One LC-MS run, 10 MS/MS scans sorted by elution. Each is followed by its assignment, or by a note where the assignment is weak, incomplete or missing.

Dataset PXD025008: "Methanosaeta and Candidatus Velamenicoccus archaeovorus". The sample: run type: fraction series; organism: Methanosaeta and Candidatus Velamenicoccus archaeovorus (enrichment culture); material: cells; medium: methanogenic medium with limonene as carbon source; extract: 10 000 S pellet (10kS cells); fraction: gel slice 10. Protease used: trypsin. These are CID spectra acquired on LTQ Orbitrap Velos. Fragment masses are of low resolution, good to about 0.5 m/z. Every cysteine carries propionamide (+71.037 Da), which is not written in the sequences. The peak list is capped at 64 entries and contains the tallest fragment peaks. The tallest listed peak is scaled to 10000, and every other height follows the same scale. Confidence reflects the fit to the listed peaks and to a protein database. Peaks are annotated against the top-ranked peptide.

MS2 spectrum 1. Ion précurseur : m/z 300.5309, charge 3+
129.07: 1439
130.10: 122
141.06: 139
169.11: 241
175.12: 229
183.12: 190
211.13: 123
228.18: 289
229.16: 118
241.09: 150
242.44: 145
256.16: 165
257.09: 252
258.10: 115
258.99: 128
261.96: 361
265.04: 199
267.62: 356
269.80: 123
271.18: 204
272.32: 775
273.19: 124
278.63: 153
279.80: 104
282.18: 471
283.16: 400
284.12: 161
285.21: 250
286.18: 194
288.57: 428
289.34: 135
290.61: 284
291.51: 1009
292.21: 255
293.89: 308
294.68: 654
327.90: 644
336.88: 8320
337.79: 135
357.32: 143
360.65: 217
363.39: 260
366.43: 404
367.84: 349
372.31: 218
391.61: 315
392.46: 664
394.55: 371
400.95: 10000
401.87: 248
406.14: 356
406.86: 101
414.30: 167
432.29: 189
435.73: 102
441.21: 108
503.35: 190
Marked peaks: none
Candidate: none found

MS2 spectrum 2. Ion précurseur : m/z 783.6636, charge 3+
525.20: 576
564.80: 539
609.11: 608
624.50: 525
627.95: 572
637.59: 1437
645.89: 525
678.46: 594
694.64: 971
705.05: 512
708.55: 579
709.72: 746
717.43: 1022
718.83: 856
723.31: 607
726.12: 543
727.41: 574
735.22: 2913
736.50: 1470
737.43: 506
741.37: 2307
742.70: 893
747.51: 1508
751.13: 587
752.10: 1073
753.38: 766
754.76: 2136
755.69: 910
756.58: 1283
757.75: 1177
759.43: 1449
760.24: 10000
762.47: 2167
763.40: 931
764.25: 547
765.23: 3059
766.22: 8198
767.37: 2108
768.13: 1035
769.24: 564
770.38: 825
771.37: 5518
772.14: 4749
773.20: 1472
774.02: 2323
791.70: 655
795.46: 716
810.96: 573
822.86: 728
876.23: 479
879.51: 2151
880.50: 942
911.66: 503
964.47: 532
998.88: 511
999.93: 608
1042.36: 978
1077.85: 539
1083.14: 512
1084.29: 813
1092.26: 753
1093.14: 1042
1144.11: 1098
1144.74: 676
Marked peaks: none
Candidate: unidentified

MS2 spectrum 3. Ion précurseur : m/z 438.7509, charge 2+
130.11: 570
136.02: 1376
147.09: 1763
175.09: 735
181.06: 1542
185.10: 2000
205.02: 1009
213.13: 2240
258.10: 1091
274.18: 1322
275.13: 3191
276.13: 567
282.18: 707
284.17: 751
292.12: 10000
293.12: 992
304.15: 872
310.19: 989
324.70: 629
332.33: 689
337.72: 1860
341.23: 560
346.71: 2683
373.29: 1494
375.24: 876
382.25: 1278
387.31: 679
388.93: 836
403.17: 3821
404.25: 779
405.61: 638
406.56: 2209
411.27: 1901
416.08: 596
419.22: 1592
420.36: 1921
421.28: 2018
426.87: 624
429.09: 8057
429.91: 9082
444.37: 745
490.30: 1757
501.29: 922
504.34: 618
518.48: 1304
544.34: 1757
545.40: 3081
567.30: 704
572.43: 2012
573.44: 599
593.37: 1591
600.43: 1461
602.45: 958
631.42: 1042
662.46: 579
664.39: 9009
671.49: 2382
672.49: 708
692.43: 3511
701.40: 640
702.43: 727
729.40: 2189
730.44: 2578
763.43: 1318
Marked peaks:
ion	m/z
immonium Y	136.02
y1	175.09
a2	185.10
b2	213.13
y2-18	258.10
b3	284.17
y3	373.29
y7^2	382.25
precursor-18^2	429.91
b5	504.34
y5	593.37
y6	664.39
b7	702.43
y7	763.43
Candidate: IVAYGPTR
Confidence in the match: probable
Next best: nothing close
Share of listed intensity explained: 28%
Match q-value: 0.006

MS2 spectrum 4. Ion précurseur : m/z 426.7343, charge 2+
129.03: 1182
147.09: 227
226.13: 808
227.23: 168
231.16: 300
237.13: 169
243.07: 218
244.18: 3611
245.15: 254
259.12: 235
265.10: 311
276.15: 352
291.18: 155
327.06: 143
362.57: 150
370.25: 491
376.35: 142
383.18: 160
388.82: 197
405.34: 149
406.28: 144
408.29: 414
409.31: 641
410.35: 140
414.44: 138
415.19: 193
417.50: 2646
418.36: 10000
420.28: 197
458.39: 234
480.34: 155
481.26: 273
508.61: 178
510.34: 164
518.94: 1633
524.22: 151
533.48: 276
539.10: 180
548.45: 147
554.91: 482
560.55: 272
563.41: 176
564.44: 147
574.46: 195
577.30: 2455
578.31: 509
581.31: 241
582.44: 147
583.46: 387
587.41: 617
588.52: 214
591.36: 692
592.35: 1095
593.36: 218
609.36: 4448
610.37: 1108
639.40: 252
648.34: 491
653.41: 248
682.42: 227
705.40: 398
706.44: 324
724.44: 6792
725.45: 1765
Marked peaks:
ion	m/z
y1-18	129.03
y1	147.09
y2-18	226.13
y2	244.18
b2-17	259.12
b2	276.15
precursor-18^2	417.50
y5	577.30
y5 M+1	578.31
a5	581.31
b5-18	591.36
b5-17	592.35
b5-17 M+1	593.36
b5	609.36
b5 M+1	610.37
y6	724.44
y6 M+1	725.45
Candidate: KFGFEPK
Confidence in the match: likely
Next best: nothing close

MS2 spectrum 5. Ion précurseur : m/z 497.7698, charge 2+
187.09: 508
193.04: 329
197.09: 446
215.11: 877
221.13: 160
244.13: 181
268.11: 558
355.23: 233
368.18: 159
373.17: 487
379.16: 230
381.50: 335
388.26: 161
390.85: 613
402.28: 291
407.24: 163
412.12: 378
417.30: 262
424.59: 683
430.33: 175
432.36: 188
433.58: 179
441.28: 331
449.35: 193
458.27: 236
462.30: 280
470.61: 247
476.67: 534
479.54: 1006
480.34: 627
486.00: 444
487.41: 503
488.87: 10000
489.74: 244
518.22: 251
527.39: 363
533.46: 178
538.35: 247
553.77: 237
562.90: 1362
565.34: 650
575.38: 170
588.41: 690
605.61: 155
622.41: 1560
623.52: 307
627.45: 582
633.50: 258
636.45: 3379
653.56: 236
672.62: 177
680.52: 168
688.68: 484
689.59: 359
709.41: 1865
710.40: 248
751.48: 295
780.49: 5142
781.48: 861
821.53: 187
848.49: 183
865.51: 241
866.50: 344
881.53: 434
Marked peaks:
ion	m/z
b2-18	197.09
b2	215.11
b4	373.17
y3	402.28
y8^2	441.28
precursor-18^2	488.87
y5	622.41
y5 M+1	623.52
y6	709.41
y6 M+1	710.40
y7	780.49
y7 M+1	781.48
y8	881.53
Candidate: LTASGYNLR
Confidence in the match: probable
Next best: nothing close
Share of listed intensity explained: 52%
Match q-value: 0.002

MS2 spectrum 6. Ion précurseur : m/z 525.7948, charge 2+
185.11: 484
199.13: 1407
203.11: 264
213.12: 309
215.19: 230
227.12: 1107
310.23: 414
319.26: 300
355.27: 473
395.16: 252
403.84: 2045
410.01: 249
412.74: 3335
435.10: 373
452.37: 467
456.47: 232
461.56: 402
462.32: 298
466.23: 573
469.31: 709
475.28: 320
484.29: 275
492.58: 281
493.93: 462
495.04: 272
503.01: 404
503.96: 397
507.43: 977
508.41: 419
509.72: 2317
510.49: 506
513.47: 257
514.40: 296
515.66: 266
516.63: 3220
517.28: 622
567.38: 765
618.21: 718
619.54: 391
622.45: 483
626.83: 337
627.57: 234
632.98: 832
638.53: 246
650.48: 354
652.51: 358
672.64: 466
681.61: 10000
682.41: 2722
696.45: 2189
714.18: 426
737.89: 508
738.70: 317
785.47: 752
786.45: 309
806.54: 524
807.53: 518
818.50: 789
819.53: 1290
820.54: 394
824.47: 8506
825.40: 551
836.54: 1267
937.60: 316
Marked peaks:
ion	m/z
a2	199.13
b2	227.12
y3	319.26
b3	355.27
y7-18^2	403.84
y7^2	412.74
b4	484.29
precursor-18^2	516.63
y6	696.45
y7-18	806.54
y7	824.47
y7 M+1	825.40
y8	937.60
Candidate: LIQETFTAK
Confidence in the match: probable
Next best: nothing close
Share of listed intensity explained: 39%
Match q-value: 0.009

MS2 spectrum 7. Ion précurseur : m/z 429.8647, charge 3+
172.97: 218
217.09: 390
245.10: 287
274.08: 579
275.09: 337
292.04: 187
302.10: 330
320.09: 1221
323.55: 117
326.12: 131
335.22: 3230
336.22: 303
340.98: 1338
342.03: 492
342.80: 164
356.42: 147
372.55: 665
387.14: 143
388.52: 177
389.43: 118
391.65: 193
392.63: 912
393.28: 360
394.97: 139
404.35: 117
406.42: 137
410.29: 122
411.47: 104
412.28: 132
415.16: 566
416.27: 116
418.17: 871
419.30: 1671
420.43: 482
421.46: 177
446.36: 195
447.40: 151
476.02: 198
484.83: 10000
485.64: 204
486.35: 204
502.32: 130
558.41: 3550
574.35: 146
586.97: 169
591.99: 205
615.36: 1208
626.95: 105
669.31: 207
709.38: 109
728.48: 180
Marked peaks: none
Candidate: none found

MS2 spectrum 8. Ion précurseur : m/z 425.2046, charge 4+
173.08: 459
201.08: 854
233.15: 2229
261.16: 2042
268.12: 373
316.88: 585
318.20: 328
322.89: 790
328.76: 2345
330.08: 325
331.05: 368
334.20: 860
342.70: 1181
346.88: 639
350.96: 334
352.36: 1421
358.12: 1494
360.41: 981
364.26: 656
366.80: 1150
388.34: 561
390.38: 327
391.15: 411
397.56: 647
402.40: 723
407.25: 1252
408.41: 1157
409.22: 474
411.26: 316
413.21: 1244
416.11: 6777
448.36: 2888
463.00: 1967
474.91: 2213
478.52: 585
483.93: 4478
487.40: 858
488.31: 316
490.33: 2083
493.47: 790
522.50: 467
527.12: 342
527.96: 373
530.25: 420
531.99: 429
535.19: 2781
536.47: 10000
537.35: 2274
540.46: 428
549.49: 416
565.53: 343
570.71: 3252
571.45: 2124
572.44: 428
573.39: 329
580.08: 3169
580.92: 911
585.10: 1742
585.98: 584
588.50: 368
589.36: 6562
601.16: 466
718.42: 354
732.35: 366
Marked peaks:
ion	m/z
b3	358.12
b6^2 or y10^3	366.80
y8^2	448.36
y9-18^2	474.91
y9^2	483.93
b9-18^2 or y13-18^3	487.40
y10^2	549.49
b5	601.16
b6	732.35
Candidate: GYHWGMATSHANLPR
Confidence in the match: possible
Next best: nothing close

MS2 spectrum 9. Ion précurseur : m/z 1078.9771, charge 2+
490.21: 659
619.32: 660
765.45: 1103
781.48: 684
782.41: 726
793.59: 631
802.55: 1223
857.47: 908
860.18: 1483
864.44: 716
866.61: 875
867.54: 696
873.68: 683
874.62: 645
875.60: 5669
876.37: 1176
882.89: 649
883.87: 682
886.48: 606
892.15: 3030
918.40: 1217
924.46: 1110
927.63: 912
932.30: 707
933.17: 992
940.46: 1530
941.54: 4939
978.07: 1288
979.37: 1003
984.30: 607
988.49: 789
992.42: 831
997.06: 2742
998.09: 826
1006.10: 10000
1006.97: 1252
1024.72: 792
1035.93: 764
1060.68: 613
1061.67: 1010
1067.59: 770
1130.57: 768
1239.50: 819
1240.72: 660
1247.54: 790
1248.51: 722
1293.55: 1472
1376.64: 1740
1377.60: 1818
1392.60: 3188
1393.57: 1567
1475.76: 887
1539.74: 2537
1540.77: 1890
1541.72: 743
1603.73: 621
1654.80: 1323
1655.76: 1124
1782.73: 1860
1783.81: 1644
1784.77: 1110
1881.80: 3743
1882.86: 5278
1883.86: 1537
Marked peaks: none
Candidate: no confident match

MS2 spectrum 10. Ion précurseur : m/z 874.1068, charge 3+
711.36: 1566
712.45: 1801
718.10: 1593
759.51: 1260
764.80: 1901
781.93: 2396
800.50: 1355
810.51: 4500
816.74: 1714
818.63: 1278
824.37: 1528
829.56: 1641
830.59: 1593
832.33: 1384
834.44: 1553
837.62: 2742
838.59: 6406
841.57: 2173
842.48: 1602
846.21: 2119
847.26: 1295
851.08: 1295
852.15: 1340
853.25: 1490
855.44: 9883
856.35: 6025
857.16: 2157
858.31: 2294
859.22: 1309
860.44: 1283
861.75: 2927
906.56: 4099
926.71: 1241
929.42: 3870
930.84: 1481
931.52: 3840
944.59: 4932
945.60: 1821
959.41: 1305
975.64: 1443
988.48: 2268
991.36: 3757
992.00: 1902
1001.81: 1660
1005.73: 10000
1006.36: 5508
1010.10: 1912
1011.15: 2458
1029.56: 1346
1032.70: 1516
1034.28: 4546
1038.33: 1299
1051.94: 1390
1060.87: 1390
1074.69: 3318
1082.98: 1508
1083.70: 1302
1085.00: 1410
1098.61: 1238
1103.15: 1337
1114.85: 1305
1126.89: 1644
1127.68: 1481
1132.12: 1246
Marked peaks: none
Candidate: unassigned